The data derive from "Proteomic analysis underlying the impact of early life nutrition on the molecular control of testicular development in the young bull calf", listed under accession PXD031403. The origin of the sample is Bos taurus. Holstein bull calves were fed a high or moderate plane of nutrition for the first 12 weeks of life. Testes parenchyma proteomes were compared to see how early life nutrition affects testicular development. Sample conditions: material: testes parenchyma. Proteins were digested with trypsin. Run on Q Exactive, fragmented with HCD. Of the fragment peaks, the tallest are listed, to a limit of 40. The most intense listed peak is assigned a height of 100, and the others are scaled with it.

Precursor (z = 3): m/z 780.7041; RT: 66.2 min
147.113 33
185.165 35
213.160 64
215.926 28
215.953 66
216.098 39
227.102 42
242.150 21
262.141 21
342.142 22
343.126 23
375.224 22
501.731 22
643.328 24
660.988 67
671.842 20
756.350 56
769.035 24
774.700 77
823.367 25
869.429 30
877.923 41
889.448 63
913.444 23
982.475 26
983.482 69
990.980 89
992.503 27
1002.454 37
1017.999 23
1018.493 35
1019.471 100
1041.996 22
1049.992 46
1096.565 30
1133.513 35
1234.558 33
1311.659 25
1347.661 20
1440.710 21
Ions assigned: 147.113 (y1), 216.098 (b2), 227.102 (internal PE), 262.141 (y2), 342.142 (b4-H2O), 343.126 (b4-NH3), 375.224 (y3), 756.350 (y6), 774.700 (p-H2O+++), 869.429 (y7), 877.923 (y15++), 982.475 (y17-NH3++), 983.482 (y8), 990.980 (y17++), 1096.565 (y9), 1311.659 (y11), 1440.710 (y12)
Rank 1: QSGSPESQVENTLNIHEDLDK
Estimated probability: 99%
Monoisotopic mass: 2339.0877 Da
Share of listed intensity explained: 44%
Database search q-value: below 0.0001
Protein: Oxidation resistance protein 1 (NCOA7, F1MP72)
Location: 496-516
Neutral mass: 2339.090 Da